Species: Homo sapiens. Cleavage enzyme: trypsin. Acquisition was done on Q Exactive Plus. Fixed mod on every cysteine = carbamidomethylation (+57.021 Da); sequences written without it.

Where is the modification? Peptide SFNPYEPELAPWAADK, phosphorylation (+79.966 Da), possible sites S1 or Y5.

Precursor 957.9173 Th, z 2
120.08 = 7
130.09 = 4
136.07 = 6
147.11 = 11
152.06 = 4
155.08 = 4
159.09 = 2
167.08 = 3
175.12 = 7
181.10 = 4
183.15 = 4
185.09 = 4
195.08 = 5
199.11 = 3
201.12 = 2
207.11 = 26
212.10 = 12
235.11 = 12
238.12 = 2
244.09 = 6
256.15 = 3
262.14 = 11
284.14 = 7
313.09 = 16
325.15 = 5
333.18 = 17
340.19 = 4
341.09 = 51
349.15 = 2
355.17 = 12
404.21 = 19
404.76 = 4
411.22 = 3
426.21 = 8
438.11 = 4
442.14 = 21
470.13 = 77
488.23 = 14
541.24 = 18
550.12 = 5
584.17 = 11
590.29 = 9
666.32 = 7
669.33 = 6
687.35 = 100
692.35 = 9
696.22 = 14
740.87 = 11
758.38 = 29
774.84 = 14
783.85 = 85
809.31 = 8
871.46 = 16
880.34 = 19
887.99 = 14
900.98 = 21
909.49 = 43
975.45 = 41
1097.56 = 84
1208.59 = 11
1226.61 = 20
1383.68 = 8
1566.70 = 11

The ion evidence from b2 at 235.11, b3 at 349.15 and y13 2+ at 783.85 matches a modified Y5 and not a modification on S1. Site: Y5. Peptide: SFNPY[+79.9663]EPELAPWAADK.

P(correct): 99%
Peak assignments: y6 (687.35) | y13 2+ (783.85) | y10 (1097.56) | PY[+79.9663]E internal (470.13) | PY[+79.9663] internal (341.09) | y7 (758.38) | a2 (207.11) | y11 (1226.61) | y4 (404.21) | PWAAD internal (541.24) | y3 (333.18) | y8 (871.46) | PY[+79.9663]-CO internal (313.09) | y13-H2O 2+ (774.84) | PY[+79.9663]EPE internal (696.22) | NP internal (212.10) | APW internal (355.17) | b2 (235.11) | y2 (262.14) | y11-H2O (1208.59) | NPY[+79.9663]E internal (584.17) | y1 (147.11) | y5 (590.29) | APWA internal (426.21) | PY[+79.9663]EPEL internal (809.31) | imm. F (120.08) | PW internal (284.14) | y6-H2O (669.33) | PEL internal (340.19) | y1-NH3 (130.09) | PW-CO internal (256.15) | PELA internal (411.22) | b3 (349.15) | imm. W (159.09)